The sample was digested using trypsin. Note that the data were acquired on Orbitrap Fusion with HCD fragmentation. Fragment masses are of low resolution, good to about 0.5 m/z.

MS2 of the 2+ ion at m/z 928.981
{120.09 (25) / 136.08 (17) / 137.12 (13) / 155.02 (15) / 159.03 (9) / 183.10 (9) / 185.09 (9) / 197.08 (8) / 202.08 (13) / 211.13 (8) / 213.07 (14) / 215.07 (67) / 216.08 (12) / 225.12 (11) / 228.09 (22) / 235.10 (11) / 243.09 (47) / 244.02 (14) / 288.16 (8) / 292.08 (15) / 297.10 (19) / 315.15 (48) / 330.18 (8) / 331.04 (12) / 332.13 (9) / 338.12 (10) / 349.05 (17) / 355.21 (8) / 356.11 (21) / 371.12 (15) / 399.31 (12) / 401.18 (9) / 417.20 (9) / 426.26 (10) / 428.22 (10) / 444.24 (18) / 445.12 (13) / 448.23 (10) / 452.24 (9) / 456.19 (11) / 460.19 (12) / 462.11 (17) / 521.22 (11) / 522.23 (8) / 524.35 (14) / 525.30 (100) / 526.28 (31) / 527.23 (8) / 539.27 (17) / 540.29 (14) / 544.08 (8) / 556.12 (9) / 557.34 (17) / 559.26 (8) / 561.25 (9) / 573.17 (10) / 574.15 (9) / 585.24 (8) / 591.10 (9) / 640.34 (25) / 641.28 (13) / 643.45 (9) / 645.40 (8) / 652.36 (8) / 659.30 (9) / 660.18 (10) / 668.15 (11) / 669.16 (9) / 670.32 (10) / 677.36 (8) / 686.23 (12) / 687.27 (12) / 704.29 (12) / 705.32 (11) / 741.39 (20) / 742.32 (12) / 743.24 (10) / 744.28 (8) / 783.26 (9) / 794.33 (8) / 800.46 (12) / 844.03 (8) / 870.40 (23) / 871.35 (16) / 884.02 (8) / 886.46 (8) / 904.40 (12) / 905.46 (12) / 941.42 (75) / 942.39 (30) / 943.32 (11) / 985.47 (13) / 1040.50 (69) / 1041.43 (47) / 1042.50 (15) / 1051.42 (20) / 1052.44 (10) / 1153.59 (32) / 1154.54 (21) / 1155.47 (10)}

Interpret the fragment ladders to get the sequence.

The precursor ion at m/z 928.981 carries charge 2+, so its neutral mass is 1855.947 Da.

y series, C-terminal end first, starting from the mass of water plus a proton (19.018):
y? 155.02: +136.00 = a gap, not read here
y? 315.15: +160.13 = C(+57.02)
y? 428.22: +113.07 = L/I
y? 525.30: +97.08 = P
y? 640.34: +115.04 = D
y? 741.39: +101.05 = T
y? 870.40: +129.01 = E
y? 941.42: +71.02 = A
y? 1040.50: +99.08 = V
y? 1153.59: +113.09 = L/I
From the last y ion up to MH+: 703.36 = a gap, not read here

Stepping through the b ions from the N-terminus, beginning from a proton (1.007):
b2 243.09: +242.08 = tentatively E + L/I, or K/Q + N, order unknown
b3 356.11: +113.02 = L/I
b5 557.34: +201.23 = tentatively N + S, order unknown
b6 704.29: +146.95 = F

From these steps alone: [242.08 Da]L[201.23 Da]FLVAETDPLC[Carbamidomethyl][136.00 Da]. L stands for leucine or isoleucine, which have the same mass.

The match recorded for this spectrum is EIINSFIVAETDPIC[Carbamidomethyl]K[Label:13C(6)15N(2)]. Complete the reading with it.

242.08: EI, 242.127 by calculation
201.23: NS, 201.075 by calculation
136.00: K[Label:13C(6)15N(2)], 136.109 by calculation
The peptide's calculated mass is 1855.948 Da.

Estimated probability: 0.99
What each peak is: 120.09 (immonium F) | 155.02 (y(1)) | 215.07 (a(2)) | 225.12 (b(2)-H2O) | 243.09 (b(2)) | 297.10 (y(2)-H2O) | 315.15 (y(2)) | 338.12 (b(3)-H2O) | 356.11 (b(3)) | 428.22 (y(3)) | 452.24 (b(4)-H2O) | 525.30 (y(4)) | 526.28 (y(4) 13C) | 539.27 (b(5)-H2O) | 557.34 (b(5)) | 640.34 (y(5)) | 641.28 (y(5) 13C) | 704.29 (b(6)) | 741.39 (y(6)) | 742.32 (y(6) 13C) | 800.46 (b(7)-NH3) | 870.40 (y(7)) | 871.35 (y(7) 13C) | 941.42 (y(8)) | 942.39 (y(8) 13C) | 1040.50 (y(9)) | 1041.43 (y(9) 13C) | 1153.59 (y(10)) | 1154.54 (y(10) 13C)